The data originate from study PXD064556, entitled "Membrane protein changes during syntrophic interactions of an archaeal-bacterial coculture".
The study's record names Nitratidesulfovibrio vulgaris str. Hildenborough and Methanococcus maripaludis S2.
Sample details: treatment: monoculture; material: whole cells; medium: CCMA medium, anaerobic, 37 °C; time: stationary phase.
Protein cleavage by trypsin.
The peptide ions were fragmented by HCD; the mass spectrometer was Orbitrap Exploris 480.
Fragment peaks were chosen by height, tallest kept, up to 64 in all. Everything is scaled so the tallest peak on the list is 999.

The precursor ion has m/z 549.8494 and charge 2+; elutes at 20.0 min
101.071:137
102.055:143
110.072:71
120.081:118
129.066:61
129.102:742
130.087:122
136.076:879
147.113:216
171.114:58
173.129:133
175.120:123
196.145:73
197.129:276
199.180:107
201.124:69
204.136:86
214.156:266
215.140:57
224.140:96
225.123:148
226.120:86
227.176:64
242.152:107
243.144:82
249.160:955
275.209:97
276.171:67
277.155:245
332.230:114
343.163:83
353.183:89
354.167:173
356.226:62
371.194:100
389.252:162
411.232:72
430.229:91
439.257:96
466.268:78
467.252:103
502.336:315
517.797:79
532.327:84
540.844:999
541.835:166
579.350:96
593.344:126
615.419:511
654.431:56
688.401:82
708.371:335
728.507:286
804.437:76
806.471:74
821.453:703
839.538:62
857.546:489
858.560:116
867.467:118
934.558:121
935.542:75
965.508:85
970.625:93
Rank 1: QLEIILNKK (0.99)
Calculated monoisotopic mass: 1097.6808 Da; Precursor mass error: +3.1 ppm; Cleavages seen: 8 of 8; Taxon: Methanococcus maripaludis; Residues the ladder does not order: none
Matched peaks: a1 = 101.071 | immonium E = 102.055 | y1-H2O = 129.102 | y1-NH3 = 130.087 | y1 = 147.113 | II-CO internal = 199.180 | a2 = 214.156 | b2-H2O = 224.140 | b2-NH3 = 225.123 | II internal = 227.176 | b2 = 242.152 | NK internal = 243.144 | y2 = 275.209 | b3-H2O = 353.183 | b3-NH3 = 354.167 | b3 = 371.194 | y3 = 389.252 | b4-H2O = 466.268 | b4-NH3 = 467.252 | y4 = 502.336 | parent-H2O²⁺ = 540.844 | b5-H2O = 579.350 | y5 = 615.419 | y6 = 728.507 | b7-H2O = 806.471 | y7-H2O = 839.538 | y7 = 857.546 | y8 = 970.625
Apparently also in the isolation window: YIIDNFKGK (2+), giving y2 = 204.136 | b2 = 277.155 | y3 = 332.230 | y5 = 593.344 | y6 = 708.371 | y7 = 821.453